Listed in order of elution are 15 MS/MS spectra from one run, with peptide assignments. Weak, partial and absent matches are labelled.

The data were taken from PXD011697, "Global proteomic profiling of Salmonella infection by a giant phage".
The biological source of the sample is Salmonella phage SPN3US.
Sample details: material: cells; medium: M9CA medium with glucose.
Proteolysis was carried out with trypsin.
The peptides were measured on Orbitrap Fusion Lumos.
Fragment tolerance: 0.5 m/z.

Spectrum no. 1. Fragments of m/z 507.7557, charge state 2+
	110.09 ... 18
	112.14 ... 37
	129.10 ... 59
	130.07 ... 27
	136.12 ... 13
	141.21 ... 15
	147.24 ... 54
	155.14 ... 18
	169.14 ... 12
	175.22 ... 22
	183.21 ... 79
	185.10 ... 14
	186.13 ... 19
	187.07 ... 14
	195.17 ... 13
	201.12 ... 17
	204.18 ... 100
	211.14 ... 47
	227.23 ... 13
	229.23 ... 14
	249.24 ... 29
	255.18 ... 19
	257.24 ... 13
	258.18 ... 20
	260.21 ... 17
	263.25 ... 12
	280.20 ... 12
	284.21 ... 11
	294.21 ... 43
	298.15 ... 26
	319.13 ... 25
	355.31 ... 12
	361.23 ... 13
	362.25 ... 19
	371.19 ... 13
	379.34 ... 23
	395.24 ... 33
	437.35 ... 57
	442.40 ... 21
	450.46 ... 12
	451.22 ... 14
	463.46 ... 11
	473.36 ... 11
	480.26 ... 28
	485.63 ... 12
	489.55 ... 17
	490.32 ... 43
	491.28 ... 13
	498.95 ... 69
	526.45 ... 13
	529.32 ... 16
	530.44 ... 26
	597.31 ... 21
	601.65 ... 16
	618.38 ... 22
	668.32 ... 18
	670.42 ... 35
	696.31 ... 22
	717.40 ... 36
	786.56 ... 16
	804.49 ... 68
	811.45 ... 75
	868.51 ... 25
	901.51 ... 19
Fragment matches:
129.10  y_1-18
147.24  y_1
186.13  y_2-18
204.18  y_2
280.20  b_2-18
298.15  b_2
319.13  y_3
395.24  b_3
437.35  y_8^2+
498.95  precursor-18^2+
597.31  b_5
696.31  b_6
717.40  y_7
811.45  b_7
868.51  b_8
Proposed peptide: (+26)-DRPMAVDGK [likely]

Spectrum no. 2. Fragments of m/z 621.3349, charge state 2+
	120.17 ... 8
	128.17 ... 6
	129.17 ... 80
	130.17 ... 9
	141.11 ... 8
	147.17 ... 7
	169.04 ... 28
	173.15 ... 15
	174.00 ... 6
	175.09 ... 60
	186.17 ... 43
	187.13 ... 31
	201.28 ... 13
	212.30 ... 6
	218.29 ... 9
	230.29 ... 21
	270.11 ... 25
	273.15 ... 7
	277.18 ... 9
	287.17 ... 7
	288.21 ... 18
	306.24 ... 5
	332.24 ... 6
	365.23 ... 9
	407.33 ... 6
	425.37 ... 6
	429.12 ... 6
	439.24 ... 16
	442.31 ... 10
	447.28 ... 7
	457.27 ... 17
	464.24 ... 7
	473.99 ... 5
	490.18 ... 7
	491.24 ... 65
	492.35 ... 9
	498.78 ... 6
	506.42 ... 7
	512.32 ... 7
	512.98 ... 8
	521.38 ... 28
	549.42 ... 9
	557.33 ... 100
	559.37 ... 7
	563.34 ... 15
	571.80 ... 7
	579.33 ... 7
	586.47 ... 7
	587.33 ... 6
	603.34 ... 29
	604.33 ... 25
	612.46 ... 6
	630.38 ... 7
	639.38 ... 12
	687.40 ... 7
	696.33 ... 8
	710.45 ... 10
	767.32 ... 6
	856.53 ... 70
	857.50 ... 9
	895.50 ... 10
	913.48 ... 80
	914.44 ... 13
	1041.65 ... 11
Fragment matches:
120.17  imm. F
129.17  y_1-18
147.17  y_1
173.15  a_2
201.28  b_2
218.29  y_2
365.23  y_3
457.27  y_8^2+
521.38  y_9^2+
559.37  y_4
571.80  y_10^2+
612.46  precursor-18^2+
687.40  y_6
895.50  y_8-18
913.48  y_8
914.44  y_8 isotope
1041.65  y_9
Proposed peptide: VTKPEAGH(cam)FAK [long shot]; or VTKPE(cam)AGHFAK [long shot]; or VTK(cam)PEAGHFAK [long shot]

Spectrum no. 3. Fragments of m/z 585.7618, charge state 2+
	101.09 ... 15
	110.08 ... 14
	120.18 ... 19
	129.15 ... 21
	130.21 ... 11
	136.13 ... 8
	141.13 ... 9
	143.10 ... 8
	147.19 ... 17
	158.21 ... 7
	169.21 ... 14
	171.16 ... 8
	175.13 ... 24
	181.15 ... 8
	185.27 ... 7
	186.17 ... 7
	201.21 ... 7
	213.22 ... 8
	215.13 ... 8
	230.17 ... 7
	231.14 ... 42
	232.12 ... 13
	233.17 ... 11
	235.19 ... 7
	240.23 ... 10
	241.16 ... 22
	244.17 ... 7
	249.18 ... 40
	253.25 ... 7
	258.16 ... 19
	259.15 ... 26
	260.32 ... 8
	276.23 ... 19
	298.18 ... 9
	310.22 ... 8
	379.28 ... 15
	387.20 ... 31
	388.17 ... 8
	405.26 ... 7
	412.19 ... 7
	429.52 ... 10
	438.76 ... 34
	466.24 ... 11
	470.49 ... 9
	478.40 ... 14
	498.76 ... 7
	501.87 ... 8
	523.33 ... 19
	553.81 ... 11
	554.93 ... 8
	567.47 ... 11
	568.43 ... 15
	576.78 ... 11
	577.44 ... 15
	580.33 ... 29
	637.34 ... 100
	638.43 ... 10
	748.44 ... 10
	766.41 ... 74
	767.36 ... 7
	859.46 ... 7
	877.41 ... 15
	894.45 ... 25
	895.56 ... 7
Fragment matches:
120.18  imm. F
158.21  y_1-17
175.13  y_1
215.13  y_2-17
249.18  a_2
253.25  y_5-18^2+
259.15  b_2-18
379.28  y_3
387.20  b_3-18
405.26  b_3
438.76  y_9-18^2+
466.24  y_4
523.33  y_5
576.78  precursor-18^2+
580.33  y_6
637.34  y_7
638.43  y_7 isotope
766.41  y_8
767.36  y_8 isotope
877.41  y_9-17
894.45  y_9
895.56  y_9 isotope
Proposed peptide: EFQQ(deam)GGGSFGR [long shot]

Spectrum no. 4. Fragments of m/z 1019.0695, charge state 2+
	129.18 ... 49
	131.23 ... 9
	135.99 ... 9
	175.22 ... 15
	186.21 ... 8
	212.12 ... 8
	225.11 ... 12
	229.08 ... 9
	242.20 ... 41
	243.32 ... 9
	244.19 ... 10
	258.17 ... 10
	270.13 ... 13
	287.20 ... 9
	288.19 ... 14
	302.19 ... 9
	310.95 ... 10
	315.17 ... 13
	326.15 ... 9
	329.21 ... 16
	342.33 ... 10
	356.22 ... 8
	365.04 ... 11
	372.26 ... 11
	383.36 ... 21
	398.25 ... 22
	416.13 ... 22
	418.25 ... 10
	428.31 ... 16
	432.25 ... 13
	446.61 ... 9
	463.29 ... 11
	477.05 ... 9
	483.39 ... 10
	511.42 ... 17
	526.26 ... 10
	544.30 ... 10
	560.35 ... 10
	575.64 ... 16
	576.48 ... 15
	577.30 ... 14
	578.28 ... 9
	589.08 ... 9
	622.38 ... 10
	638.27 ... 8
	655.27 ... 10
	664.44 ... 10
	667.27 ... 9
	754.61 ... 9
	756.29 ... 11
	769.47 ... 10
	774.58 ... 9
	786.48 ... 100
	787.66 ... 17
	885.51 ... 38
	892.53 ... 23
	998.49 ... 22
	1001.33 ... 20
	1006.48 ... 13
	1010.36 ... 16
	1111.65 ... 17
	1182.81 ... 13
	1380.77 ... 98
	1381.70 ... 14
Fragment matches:
175.22  y_1
225.11  b_2-17
242.20  b_2
258.17  y_2-18
428.31  b_4
432.25  y_4
560.35  y_5
786.48  y_7
787.66  y_7 isotope
885.51  y_8
998.49  y_9
1010.36  precursor-18^2+
1111.65  y_10
1182.81  y_11
1380.77  y_13
1381.70  y_13 isotope
Proposed peptide: LQEGTKPTALLVPQ(deam)QGVTR [likely]; or LQEGTKPTALLVPQQ(deam)GVTR [long shot]

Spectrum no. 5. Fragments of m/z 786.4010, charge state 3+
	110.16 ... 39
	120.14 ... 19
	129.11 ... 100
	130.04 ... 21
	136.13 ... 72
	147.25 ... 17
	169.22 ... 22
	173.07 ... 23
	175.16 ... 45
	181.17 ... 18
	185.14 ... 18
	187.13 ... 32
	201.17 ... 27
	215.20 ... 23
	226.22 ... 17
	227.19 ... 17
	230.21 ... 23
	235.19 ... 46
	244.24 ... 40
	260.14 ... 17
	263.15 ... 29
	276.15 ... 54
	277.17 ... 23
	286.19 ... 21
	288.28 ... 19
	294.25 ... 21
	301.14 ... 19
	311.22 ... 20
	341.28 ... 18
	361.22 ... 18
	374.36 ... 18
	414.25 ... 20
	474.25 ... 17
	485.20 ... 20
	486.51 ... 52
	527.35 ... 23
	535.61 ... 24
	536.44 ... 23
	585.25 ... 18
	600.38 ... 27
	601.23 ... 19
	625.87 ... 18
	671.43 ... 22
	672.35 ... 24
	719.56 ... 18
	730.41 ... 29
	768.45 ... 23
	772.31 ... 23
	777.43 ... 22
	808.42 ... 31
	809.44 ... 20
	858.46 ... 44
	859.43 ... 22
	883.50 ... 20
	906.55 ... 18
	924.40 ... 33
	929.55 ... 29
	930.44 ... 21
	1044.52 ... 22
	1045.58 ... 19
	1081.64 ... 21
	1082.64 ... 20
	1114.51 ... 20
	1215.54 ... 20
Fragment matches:
110.16  imm. H
136.13  imm. Y
175.16  y_1
288.28  y_2
486.51  b_9^2+
527.35  y_4-18
600.38  b_11^2+
719.56  b_7
730.41  y_6
858.46  y_8
859.43  y_8 isotope
906.55  b_18^2+
929.55  y_9
930.44  y_9 isotope
1044.52  y_10
1114.51  y_21^2+
Proposed peptide: KYVASAVHDVELDAGAANEQIR at M+1 [near certain]
Mods: none | Chemical formula: C101H162N30O35 | Share of listed intensity explained: 30% | Cleavages seen: 11 of 21

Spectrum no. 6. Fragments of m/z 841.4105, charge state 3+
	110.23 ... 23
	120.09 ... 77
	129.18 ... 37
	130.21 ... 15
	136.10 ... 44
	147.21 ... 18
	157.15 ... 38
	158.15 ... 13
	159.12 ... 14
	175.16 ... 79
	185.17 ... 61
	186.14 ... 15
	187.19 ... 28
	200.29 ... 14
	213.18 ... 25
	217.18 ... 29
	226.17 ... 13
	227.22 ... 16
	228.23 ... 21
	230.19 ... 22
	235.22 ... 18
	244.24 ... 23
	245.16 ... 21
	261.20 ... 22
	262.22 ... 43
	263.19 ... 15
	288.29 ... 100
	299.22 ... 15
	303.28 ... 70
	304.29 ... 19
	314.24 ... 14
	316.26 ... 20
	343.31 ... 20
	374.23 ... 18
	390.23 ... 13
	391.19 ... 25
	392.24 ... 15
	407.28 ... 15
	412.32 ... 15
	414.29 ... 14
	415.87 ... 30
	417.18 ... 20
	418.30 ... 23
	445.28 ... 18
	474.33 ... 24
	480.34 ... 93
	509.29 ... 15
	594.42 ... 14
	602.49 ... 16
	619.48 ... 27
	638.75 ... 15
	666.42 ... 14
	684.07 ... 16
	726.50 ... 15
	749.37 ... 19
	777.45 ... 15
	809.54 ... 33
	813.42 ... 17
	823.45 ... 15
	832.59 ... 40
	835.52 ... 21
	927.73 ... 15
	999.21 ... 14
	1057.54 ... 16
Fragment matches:
110.23  imm. H
120.09  imm. F
136.10  imm. Y
157.15  y_1-18
175.16  y_1
262.22  b_2
303.28  y_2
374.23  b_3-17
391.19  b_3
418.30  y_3
823.45  y_7-17
927.73  y_17^2+
Proposed peptide: FNEYLNAYVMAGLGHGHIDDKR at M+2 [very likely]
Mods: none | Chemical formula: C112H166N32O33S | Share of listed intensity explained: 28% | Cleavages seen: 6 of 21

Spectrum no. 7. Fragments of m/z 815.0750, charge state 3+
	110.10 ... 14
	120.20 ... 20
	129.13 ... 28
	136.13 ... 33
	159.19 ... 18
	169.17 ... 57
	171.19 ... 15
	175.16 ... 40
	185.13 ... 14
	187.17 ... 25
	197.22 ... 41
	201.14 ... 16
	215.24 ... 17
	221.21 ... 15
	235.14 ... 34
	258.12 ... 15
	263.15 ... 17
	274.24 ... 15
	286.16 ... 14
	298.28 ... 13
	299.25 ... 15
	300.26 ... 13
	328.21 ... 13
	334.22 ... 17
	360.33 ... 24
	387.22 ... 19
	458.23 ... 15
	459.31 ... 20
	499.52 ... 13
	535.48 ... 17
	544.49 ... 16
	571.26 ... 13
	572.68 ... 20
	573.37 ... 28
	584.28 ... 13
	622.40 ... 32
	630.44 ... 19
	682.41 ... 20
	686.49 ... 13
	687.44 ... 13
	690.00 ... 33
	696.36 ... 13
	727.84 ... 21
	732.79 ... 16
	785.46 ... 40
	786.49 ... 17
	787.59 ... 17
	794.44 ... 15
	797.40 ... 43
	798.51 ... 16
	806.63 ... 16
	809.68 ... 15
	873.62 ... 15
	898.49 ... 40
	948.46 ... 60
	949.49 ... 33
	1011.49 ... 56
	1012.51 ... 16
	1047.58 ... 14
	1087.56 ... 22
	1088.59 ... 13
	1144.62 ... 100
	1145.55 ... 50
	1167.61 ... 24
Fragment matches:
136.13  imm. Y
175.16  y_1
201.14  b_2
360.33  y_3
458.23  b_4
459.31  y_4
535.48  b_10-18^2+
544.49  b_10^2+
571.26  b_5
622.40  y_5
686.49  b_6
690.00  b_13-18^2+
785.46  y_6
797.40  b_7-17
798.51  b_7-17 isotope
806.63  y_14-18^2+
948.46  y_7
949.49  y_7 isotope
1047.58  y_8
1087.56  b_10
1088.59  b_10 isotope
1144.62  y_9
1145.55  y_9 isotope
Proposed peptide: AEQQ(deam)LDKDSAIVPVYYYVNAR [toss-up]; or AEQ(deam)QLDKDSAIVPVYYYVNAR [toss-up]

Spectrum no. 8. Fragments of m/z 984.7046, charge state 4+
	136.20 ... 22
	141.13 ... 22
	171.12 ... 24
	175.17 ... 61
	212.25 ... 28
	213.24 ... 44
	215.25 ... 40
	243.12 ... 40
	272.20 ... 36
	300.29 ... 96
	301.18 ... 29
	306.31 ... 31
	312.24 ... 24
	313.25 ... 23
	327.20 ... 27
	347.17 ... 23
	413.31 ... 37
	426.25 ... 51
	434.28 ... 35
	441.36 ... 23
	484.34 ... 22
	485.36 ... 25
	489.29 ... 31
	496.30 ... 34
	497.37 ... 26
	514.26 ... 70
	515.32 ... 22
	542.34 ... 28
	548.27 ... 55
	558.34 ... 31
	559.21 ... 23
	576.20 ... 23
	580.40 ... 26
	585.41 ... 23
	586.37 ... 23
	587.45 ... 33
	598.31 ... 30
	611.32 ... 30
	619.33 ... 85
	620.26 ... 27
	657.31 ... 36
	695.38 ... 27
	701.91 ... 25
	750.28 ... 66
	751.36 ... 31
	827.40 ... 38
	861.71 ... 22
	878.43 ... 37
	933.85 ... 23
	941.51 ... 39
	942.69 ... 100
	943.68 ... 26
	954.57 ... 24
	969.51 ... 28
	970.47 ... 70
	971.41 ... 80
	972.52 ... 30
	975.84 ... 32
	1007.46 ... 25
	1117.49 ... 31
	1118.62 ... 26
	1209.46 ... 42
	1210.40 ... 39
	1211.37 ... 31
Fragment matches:
136.20  imm. Y
175.17  y_1
272.20  a_2
300.29  b_2
306.31  y_2
413.31  b_3
434.28  y_3
496.30  b_4-18
514.26  b_4
515.32  b_4 isotope
548.27  y_4
611.32  b_5
619.33  y_5
620.26  y_5 isotope
750.28  y_6
751.36  y_6 isotope
878.43  y_7
954.57  b_8
975.84  b_18^2+
1007.46  y_8
1209.46  y_10
1210.40  y_10 isotope
Proposed peptide: LWLTPSQQTDGINPDVNATPGGYNSVSDEQMANQMR at M+1 [very likely]
Mods: none | Chemical formula: C165H256N48O60S2 | Share of listed intensity explained: 41% | Cleavages seen: 15 of 35

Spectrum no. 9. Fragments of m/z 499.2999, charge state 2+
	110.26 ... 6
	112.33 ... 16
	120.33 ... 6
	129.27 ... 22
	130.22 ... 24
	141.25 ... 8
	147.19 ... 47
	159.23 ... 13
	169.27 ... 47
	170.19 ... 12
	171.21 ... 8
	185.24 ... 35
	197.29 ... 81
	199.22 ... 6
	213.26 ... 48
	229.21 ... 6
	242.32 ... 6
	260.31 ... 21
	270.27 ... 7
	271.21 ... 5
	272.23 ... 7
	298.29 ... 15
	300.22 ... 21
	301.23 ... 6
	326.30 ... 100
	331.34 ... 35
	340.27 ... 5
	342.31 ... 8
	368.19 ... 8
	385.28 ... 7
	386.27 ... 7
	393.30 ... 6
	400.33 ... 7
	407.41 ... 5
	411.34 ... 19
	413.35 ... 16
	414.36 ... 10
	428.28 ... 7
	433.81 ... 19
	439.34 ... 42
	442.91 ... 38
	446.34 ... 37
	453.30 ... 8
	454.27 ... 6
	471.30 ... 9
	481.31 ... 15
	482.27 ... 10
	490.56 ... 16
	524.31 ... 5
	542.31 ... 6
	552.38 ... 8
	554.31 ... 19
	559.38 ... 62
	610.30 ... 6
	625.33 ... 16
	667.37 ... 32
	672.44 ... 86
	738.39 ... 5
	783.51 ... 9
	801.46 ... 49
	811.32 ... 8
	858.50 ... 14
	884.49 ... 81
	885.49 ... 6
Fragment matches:
112.33  a_1
129.27  y_1-18
130.22  y_1-17
147.19  y_1
169.27  a_2
197.29  b_2
242.32  y_2-18
260.31  y_2
298.29  a_3
326.30  b_3
331.34  y_3
411.34  a_4
428.28  y_4-18
439.34  b_4
446.34  y_4
490.56  precursor-18^2+
542.31  y_5-17
552.38  b_5
559.38  y_5
667.37  b_6
672.44  y_6
738.39  b_7
783.51  y_7-18
801.46  y_7
858.50  y_8
Proposed peptide: (+26)-LGELLDALK [very likely]
Mods: an acetaldehyde adduct on the N-terminus | Mass error: -0.3 ppm | Share of listed intensity explained: 61% | Cleavages seen: 8 of 8

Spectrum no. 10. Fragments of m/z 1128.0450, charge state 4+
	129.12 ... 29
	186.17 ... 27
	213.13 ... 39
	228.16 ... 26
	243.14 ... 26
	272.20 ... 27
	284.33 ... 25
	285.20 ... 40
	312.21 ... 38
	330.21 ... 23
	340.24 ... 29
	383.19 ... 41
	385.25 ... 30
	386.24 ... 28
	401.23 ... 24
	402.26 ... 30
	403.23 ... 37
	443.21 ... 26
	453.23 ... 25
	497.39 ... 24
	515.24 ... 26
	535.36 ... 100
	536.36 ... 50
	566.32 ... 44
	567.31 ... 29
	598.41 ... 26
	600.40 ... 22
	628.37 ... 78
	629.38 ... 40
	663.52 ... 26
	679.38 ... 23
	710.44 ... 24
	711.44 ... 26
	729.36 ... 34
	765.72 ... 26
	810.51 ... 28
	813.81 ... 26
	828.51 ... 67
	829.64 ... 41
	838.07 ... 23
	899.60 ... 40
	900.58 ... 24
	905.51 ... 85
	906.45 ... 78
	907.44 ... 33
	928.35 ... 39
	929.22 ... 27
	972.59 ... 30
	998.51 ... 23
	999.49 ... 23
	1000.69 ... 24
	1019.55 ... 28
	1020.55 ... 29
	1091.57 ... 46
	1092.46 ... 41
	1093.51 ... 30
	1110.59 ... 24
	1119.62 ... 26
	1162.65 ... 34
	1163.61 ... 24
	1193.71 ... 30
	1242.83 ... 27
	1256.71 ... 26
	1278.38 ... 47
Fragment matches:
129.12  a_2 or y_1-18
285.20  b_3
340.24  y_5^2+
385.25  y_3-18
403.23  y_3
453.23  y_7^2+
566.32  y_4
679.38  y_5
838.07  b_22^3+
905.51  y_7
1019.55  y_8
Proposed peptide: VGQIDGEAWHQFSQQYHAQTQALLNQPDVAQNPELYQQK at M+1 [toss-up]; or VGQIDGEAWHQFSQQYHAQ(deam)TQALLNQPDVAQNPELYQQK [long shot]; or VGQIDGEAWHQFSQQYHAQTQALLNQPDVAQN(deam)PELYQQK [long shot]; or VGQIDGEAWHQ(deam)FSQQYHAQTQALLNQPDVAQNPELYQQK [long shot]

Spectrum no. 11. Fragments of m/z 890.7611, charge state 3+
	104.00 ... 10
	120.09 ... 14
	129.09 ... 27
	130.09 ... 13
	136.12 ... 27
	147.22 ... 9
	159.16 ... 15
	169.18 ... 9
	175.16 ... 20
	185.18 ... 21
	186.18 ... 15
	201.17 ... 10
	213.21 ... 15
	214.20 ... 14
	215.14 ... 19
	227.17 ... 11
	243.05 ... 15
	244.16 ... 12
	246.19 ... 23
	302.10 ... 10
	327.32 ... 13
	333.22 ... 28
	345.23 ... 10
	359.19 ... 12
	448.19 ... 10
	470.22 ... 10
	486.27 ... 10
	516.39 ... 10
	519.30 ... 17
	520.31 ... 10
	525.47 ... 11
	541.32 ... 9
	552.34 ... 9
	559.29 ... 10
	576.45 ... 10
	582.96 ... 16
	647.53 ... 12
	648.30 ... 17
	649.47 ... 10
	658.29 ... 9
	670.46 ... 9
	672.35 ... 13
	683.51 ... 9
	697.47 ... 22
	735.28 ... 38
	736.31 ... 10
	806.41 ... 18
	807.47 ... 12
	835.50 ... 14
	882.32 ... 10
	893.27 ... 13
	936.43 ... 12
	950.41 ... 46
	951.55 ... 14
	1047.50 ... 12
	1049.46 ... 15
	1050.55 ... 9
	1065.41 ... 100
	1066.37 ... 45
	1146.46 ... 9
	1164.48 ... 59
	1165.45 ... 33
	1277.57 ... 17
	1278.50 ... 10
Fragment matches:
104.00  imm. M
136.12  imm. Y
159.16  imm. W
175.16  y_1
215.14  a_2
243.05  b_2
246.19  y_2
333.22  y_3
448.19  y_4
486.27  b_4
519.30  y_5
525.47  b_8^2+
582.96  y_12^2+
648.30  y_6
672.35  b_5
697.47  b_11^2+
735.28  y_7
736.31  y_7 isotope
806.41  y_8
807.47  y_8 isotope
835.50  b_6
893.27  y_9
936.43  b_7
950.41  y_10
951.55  y_10 isotope
1049.46  b_8
1050.55  b_8 isotope
1065.41  y_11
1066.37  y_11 isotope
1146.46  y_12-18
1164.48  y_12
1165.45  y_12 isotope
1277.57  y_13
1278.50  y_13 isotope
Proposed peptide: IEKDWYTLMNVIVN(deam)GSASEADSAR [very likely]
Mods: deamidation on N14 | Chemical formula: C115H180N30O41S | Mass error: -1.1 ppm | Share of listed intensity explained: 68% | Cleavages seen: 19 of 23

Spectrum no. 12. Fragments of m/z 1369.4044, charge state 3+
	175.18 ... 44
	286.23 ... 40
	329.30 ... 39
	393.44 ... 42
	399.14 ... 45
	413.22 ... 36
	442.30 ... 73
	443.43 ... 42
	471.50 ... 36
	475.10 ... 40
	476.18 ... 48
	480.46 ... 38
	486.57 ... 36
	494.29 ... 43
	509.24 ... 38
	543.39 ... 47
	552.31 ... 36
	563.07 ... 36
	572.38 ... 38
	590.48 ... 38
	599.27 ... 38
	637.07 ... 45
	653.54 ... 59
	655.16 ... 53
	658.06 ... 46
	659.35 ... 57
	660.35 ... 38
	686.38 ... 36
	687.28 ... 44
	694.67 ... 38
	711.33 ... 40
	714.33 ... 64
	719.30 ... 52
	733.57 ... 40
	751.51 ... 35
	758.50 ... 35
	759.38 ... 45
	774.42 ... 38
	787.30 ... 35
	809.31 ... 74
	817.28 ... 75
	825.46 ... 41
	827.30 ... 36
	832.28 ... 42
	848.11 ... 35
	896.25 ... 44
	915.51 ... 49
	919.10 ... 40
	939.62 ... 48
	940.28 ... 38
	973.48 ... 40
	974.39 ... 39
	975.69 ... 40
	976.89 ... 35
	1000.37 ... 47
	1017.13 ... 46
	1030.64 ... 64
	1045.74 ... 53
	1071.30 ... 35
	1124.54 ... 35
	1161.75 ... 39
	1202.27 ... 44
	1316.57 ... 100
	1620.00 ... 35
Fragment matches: no assignments
Proposed peptide: none found

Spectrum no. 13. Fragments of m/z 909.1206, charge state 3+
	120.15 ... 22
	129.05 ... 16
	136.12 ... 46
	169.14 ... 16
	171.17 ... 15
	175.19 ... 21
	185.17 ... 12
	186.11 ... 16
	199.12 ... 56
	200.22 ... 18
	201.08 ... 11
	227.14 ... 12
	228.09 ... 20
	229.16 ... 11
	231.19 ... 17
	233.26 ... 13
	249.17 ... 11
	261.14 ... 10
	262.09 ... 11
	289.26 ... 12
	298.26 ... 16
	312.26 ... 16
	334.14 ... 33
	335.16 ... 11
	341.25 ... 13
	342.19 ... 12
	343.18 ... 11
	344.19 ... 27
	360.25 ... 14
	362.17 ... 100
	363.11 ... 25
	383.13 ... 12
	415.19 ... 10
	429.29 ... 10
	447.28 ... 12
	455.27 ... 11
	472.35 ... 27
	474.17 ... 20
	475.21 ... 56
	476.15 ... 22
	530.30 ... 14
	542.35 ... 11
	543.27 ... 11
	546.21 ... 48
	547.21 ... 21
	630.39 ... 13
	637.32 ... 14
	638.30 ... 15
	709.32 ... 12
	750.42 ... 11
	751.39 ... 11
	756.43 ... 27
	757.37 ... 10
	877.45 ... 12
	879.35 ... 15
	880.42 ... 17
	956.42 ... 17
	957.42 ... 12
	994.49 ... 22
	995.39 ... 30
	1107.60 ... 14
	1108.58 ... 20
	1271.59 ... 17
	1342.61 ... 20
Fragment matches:
129.05  y_1-18
136.12  imm. Y
228.09  b_2
262.09  y_2
455.27  b_4
472.35  y_4
630.39  y_6
956.42  y_8
957.42  y_8 isotope
1108.58  y_10-18
Proposed peptide: NLNIIM(ox)GDDLATPVDAVYYSAPLDK at M+1 [very likely]
Mods: oxidation on M6 | Chemical formula: C121H190N28O41S | Share of listed intensity explained: 16% | Cleavages seen: 6 of 24

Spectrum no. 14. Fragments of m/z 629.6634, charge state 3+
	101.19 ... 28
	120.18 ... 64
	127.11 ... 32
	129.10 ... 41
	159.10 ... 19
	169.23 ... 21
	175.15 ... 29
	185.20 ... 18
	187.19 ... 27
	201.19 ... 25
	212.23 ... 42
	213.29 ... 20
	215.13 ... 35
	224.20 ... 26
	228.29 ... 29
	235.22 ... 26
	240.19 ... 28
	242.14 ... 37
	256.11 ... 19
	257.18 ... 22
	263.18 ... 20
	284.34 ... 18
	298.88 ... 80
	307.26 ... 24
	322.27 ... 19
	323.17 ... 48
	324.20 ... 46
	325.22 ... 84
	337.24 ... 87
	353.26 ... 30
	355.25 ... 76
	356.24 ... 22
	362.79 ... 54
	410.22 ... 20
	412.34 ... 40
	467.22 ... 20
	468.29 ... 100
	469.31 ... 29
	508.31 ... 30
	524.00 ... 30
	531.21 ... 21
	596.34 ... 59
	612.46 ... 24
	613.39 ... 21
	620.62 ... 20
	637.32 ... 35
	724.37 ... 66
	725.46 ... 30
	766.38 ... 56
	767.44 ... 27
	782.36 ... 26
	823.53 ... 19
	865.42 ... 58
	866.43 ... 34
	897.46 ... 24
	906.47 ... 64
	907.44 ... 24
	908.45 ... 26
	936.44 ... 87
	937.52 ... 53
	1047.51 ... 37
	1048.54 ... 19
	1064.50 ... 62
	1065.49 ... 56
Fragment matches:
120.18  imm. F
127.11  a_1
159.10  imm. W
175.15  y_1
224.20  b_2-18
242.14  b_2
322.27  y_2
337.24  b_3-18
355.25  b_3
356.24  b_3 isotope
412.34  b_7^2+
467.22  b_8-18^2+
468.29  b_4
469.31  b_4 isotope
508.31  y_3
596.34  b_5
637.32  y_4
724.37  b_6
725.46  b_6 isotope
766.38  y_5
767.44  y_5 isotope
823.53  b_7 or y_13^2+
865.42  y_6
866.43  y_6 isotope
936.44  y_7
937.52  y_7 isotope
1064.50  y_8
Proposed peptide: (cam)-PSIIQQVQAVEEWFR [likely]

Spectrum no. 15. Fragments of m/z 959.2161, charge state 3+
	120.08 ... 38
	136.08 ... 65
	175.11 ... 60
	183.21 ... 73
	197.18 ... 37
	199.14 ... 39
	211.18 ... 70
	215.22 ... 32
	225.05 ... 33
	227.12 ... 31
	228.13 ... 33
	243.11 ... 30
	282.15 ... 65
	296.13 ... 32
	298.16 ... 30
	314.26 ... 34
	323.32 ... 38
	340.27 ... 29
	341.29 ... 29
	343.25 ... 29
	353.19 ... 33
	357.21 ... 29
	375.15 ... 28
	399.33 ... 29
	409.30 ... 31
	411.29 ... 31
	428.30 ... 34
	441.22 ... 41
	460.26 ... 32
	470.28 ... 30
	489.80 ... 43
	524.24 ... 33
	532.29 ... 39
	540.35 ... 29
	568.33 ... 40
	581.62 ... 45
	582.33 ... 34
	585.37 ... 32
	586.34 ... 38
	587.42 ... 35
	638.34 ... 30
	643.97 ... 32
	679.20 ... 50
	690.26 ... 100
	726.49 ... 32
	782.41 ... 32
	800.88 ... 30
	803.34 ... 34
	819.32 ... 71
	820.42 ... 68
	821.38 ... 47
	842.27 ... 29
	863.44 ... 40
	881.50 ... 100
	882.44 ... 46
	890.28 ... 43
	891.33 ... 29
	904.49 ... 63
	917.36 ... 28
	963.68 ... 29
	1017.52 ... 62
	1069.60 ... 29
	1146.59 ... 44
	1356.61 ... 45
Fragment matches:
175.11  y_1
441.22  b_9^2+
460.26  y_3
489.80  b_10^2+
568.33  b_6-18
586.34  b_6
638.34  b_13^2+
690.26  y_5
782.41  b_8
800.88  y_13^2+
803.34  y_6
881.50  b_9
882.44  b_9 isotope
904.49  y_7
1017.52  y_8
1146.59  y_9
1356.61  y_11
Proposed peptide: KSLGSLPVVPLALENPIELTLTEWVR at M+1 [near certain]
Mods: none | Chemical formula: C133H220N32O38 | Share of listed intensity explained: 32% | Cleavages seen: 13 of 25